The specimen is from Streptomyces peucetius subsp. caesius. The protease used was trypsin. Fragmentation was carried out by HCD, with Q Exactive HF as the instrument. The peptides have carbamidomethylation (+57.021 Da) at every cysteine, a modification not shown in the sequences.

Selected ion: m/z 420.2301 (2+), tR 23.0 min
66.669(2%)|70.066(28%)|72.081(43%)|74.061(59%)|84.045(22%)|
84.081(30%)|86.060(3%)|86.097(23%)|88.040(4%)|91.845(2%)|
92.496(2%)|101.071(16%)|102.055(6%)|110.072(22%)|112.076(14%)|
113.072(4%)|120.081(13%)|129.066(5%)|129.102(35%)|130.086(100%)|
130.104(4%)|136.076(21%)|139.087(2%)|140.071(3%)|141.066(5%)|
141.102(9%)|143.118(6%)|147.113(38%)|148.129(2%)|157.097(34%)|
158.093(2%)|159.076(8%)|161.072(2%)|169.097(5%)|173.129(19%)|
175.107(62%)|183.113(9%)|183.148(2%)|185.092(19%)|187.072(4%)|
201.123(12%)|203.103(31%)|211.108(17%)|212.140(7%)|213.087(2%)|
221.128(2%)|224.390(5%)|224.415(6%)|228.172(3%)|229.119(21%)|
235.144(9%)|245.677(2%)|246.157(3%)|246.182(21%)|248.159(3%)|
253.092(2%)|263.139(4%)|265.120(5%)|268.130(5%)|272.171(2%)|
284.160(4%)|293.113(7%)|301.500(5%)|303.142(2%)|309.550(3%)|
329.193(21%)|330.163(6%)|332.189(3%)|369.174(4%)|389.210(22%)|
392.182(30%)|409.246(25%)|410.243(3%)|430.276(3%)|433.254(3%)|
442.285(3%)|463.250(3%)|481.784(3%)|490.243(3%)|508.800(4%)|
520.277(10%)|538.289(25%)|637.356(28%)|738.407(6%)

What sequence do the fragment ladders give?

Precursor record: m/z 420.2301 | charge 2+ | neutral mass 838.446 Da.

The y ladder begins at 19.018 (water plus a proton) and is read from the C-terminus:
y1 147.113: +128.095 = K
y2 246.182: +99.069 = V
y3 409.246: +163.064 = Y
y4 538.289: +129.043 = E
y5 637.356: +99.067 = V
y6 738.407: +101.051 = T
Subtract the last y ion from the whole peptide (MH+): 101.05 = T

Peptide matched to the spectrum: TTVEYVK, computed mass 838.444 Da.

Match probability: 99%
Explained peaks:
- y1, 147.11
- y2, 246.18
- y3, 409.25
- y4, 538.29
- y5, 637.36
- y6, 738.41
- b2, 203.10
- y1-H2O, 129.10
- y1-NH3, 130.09
- y2-H2O, 228.17
- y4-H2O, 520.28
- b2-H2O, 185.09
- b3-H2O, 284.16
- a1, 74.06
- a2, 175.11
- internal-TV-CO, 173.13
- internal-TV-H2O, 183.11
- internal-TV, 201.12
- internal-VE-H2O, 211.11
- internal-VE, 229.12
- internal-YV-CO, 235.14
- internal-YV, 263.14
- internal-EY-CO, 265.12
- internal-EY, 293.11
- internal-VEY, 392.18
- Imm-V, 72.08
- Imm-E-H2O, 84.05
- Imm-K-NH3, 84.08
- Imm-E, 102.06
- Imm-Y, 136.08
- y1-H2O M+1, 130.10